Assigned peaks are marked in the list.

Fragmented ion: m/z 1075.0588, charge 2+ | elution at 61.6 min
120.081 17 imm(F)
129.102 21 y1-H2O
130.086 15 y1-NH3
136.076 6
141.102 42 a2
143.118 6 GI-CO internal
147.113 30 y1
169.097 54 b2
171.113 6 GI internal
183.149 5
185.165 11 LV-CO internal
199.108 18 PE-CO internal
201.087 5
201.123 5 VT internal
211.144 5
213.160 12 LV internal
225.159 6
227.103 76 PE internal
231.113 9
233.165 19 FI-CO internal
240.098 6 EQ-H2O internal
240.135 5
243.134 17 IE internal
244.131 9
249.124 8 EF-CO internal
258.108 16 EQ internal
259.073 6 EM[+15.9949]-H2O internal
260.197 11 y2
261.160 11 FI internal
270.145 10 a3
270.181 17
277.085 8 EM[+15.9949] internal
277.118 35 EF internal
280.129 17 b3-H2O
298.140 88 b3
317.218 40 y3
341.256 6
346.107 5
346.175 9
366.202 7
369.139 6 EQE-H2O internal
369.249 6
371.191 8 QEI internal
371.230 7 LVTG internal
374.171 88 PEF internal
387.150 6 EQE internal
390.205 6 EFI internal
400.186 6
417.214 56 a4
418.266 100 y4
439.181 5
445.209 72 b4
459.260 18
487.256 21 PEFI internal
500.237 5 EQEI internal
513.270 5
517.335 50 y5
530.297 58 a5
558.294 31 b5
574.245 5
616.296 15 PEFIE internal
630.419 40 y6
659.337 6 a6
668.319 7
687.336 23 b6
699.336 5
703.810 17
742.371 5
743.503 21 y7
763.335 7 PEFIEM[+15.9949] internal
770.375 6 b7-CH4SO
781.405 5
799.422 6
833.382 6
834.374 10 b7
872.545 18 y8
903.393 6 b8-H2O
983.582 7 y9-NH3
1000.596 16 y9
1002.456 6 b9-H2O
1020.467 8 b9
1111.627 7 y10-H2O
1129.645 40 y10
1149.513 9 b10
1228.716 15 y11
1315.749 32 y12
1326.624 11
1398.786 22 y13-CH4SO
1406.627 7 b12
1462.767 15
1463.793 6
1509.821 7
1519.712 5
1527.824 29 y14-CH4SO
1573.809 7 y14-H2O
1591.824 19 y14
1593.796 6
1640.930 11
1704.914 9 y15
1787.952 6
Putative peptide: APEFIEM[+15.9949]SVEQEILVTGIK (firm, 99%)
Calculated mass: 2148.1024 Da
Error: +0.3 ppm
Explained intensity: 85%
Bond coverage: 17 of 18
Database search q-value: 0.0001
From protein: ATP synthase F(1) complex catalytic subunit beta, mitochondrial (Atp5f1b, P56480)
Organism: Mus musculus
Termini: one end was not made by the enzyme

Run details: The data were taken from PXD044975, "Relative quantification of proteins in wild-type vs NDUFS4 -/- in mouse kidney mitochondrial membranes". The sample is from Mus musculus. Conditions of this sample: material: kidney mitochondrial membranes; genotype: Ndufs4 knockout (-/-); health: Leigh syndrome model; time: age 4-5 weeks. Enzyme used for proteolysis: trypsin. The peptide ions were fragmented by HCD; the mass spectrometer was Q Exactive HF.